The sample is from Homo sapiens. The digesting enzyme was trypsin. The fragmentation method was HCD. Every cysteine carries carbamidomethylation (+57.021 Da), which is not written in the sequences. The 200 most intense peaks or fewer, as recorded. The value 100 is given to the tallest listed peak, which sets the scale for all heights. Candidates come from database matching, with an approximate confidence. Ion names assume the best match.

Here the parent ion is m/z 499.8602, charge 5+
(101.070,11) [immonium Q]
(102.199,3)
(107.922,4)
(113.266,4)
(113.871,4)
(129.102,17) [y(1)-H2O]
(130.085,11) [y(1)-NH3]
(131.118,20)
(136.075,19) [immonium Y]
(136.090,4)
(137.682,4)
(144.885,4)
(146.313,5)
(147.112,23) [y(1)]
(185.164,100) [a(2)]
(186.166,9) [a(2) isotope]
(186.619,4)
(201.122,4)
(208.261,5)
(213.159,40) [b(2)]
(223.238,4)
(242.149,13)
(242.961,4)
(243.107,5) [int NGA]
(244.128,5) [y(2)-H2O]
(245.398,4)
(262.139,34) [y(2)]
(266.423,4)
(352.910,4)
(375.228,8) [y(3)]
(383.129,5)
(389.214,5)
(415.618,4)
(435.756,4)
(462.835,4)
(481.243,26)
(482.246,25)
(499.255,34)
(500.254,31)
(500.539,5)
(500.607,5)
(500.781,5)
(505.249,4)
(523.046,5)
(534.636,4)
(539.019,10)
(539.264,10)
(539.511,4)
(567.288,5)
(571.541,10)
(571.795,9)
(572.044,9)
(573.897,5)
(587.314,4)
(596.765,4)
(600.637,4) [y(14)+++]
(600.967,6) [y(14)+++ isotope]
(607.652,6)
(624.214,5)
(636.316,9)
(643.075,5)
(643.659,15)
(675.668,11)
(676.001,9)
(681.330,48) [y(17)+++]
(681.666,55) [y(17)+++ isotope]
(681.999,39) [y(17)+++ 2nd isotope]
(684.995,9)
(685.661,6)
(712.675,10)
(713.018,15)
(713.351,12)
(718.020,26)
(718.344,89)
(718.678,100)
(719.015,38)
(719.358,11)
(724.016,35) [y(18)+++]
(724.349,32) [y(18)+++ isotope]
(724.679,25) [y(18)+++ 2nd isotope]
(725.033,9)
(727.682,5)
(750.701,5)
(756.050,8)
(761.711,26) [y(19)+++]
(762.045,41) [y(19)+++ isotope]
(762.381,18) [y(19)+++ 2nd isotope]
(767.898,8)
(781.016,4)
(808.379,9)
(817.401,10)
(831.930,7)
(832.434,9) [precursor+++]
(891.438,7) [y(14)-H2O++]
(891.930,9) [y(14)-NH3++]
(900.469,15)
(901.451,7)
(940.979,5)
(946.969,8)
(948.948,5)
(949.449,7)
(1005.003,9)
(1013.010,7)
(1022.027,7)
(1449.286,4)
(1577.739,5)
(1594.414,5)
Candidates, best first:
1. IVLQNGAHEVFNHREVNYIDK (0.90)
PTMs: none
Calculated mass: 2494.2717 Da
Precursor mass error: -2.8 ppm
Explained intensity: 42%
Bond coverage: 7 of 20
Protein match: Quinone oxidoreductase (CRYZ, Q08257)
Taxon: Homo sapiens
Observed mass: 2494.265 Da
Order taken from the database: I1-V2, N5-A7, H8-Y18